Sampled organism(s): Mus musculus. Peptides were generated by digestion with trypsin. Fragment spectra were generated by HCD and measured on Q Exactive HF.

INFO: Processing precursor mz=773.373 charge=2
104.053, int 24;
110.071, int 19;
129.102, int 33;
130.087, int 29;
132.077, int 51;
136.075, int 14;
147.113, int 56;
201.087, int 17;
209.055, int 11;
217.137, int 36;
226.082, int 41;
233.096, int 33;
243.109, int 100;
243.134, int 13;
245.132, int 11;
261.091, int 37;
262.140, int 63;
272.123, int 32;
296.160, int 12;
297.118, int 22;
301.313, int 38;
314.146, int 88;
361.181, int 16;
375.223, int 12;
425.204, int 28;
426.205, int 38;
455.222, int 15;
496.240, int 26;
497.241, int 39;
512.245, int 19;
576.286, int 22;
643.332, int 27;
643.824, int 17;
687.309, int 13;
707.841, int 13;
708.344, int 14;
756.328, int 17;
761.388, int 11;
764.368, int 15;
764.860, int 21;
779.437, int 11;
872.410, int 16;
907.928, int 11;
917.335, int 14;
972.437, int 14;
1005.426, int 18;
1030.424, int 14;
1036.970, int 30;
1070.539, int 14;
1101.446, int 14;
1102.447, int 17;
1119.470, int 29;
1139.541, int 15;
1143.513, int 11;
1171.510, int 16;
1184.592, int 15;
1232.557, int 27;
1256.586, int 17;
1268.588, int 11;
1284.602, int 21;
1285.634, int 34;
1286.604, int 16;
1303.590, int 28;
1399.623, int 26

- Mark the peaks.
  y1 = 147.113; y2 = 262.140; y3 = 375.223; y6 = 779.437; y9 = 1184.592; y10 = 1285.634; y10++ = 643.332; y11++ = 707.841; b2 = 261.091; b9 = 1171.510; b10 = 1284.602; b11 = 1399.623; y1-H2O = 129.102; y1-NH3 = 130.087; a2 = 233.096; prec-H2O++ = 764.368; prec-NH3++ = 764.860; imm(M) = 104.053; imm(Y) = 136.075; y11++ isotope = 708.344

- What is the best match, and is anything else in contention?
  METNYQRFTIDK
Match confidence: 0.99

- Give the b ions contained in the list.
  b2, b9, b10 and b11.